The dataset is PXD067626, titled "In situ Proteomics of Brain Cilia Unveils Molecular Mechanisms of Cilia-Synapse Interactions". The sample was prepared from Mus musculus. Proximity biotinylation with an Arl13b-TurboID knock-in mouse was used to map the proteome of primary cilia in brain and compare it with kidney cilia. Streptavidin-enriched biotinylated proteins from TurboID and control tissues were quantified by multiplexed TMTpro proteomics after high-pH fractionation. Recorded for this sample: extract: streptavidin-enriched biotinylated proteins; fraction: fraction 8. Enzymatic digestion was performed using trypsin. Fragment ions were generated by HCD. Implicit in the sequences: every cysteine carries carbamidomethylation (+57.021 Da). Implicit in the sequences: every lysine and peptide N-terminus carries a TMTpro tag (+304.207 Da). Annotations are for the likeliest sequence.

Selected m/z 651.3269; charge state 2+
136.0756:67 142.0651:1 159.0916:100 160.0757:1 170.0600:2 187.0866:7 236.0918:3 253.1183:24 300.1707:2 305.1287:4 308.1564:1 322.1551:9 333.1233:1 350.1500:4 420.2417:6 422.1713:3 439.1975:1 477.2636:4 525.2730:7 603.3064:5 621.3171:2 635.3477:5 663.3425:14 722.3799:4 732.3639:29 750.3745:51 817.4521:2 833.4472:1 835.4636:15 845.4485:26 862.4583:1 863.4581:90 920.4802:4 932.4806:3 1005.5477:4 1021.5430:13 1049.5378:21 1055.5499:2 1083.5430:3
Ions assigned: 253.1183 [y2]; 439.1975 [y3]; 420.2417 [b1]; 477.2636 [b2]; 663.3425 [b3]; 750.3745 [b4]; 863.4581 [b5]; 1049.5378 [b6]; 732.3639 [b4-H2O]; 845.4485 [b5-H2O]; 635.3477 [a3]; 722.3799 [a4]; 835.4636 [a5]; 1021.5430 [a6]; 300.1707 [int(LW)]; 322.1551 [int(WY-CO)]; 350.1500 [int(WY)]; 136.0756 [Y immonium]; 159.0916 [W immonium]
Rank 1: DGWSLWYA
Confidence: confident, 99%
Modifications: only the fixed ones; Calculated monoisotopic mass: 1300.6413 Da; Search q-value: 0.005; Protein: Elongation factor 1-gamma (Eef1g, Q9D8N0); Order not fixed by the main ion series: Y7-A8